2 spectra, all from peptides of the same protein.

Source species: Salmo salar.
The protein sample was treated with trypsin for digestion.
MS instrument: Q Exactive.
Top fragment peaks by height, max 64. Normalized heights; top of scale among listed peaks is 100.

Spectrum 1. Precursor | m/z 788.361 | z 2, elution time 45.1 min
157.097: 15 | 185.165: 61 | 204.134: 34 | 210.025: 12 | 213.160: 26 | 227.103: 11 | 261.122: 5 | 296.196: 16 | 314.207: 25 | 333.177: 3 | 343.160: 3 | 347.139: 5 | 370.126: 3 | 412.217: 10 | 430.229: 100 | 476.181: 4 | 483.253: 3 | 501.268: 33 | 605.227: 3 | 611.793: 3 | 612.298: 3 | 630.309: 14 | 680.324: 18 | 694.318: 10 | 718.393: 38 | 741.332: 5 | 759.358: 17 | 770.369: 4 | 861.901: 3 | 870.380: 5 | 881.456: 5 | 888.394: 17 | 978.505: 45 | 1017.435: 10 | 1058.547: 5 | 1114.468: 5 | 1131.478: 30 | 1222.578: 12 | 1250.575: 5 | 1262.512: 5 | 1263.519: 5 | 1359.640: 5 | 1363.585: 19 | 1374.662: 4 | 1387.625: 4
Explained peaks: 204.134: y2, 333.177: y3, 430.229: y4, 501.268: y5, 630.309: y6, 759.358: y7, 888.394: y8, 1017.435: y9, 1131.478: y10, 1262.512: y11, 213.160: b2, 314.207: b3, 412.217: y4-H2O, 483.253: y5-H2O, 612.298: y6-H2O, 870.380: y8-H2O, 296.196: b3-H2O, 185.165: a2, 227.103: internal PE, 347.139: internal TMN, 476.181: internal TMNE, 1263.519: y11 13C
Peptide matches:
#1 VITMNEEEEAPEGK	firm
Probably mixed in: GQQYHRPYGYHPYPLTMTR (3+), giving 718.393: y6, 770.369: b6, 881.456: y7, 978.505: y8, 1250.575: b10, 1387.625: b11

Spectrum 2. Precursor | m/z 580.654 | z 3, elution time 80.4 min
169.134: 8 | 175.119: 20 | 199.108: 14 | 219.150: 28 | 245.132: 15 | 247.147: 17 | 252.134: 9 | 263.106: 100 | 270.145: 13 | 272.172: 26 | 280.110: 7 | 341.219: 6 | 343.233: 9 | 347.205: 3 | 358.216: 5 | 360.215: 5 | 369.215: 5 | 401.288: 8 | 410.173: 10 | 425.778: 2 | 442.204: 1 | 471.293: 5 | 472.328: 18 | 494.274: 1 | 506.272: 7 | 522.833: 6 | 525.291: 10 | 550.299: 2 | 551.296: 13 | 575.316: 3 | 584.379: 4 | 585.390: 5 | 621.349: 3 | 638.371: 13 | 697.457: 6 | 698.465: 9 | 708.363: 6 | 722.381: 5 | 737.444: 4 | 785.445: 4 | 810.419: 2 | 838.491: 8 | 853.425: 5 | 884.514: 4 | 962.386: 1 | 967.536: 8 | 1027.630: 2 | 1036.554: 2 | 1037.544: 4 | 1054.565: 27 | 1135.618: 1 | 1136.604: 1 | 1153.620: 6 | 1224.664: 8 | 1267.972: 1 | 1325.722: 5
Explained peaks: 175.119: y1, 525.291: y4, 638.371: y5, 737.444: y6, 838.491: y7, 967.536: y8, 1054.565: y9, 1224.664: y11, 1325.722: y12, 247.147: b2, 621.349: y5-NH3, 1036.554: y9-H2O, 1037.544: y9-NH3, 1135.618: y10-H2O, 1136.604: y10-NH3, 219.150: a2, 252.134: internal APT-H2O, 270.145: internal APT, 369.215: internal PTAV
Peptide matches:
#1 VFAPTAVSETVLNVHR	firm

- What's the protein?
  Vitellogenin (LOC100136426, A0A1S3P927).